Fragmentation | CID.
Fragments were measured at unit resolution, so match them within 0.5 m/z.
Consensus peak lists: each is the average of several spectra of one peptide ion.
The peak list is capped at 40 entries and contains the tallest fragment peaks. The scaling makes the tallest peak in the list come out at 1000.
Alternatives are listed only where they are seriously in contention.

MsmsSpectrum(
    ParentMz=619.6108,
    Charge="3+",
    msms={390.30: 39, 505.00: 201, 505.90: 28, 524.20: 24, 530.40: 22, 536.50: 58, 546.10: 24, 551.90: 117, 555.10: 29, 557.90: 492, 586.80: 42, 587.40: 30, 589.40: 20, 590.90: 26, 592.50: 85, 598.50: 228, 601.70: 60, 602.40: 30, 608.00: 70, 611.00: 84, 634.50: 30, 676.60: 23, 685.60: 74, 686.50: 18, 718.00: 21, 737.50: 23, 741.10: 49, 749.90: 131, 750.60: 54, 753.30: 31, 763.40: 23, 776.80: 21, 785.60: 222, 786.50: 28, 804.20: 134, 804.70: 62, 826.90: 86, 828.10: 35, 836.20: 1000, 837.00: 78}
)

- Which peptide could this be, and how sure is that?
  {"SVTAEETM(+15.99)QTEEDKSR": "99%"}

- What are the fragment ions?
  836.20 y14(2+) | 557.90 y14(3+) | 785.60 y13(2+) | 749.90 y12(2+) | 826.90 y14-H2O(2+) | 390.30 y3 | 634.50 y5 | 763.40 y6

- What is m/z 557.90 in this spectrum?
  m/z 557.90: y14(3+), the last 14 residues (TAEETMQTEEDKSR), charge 3+.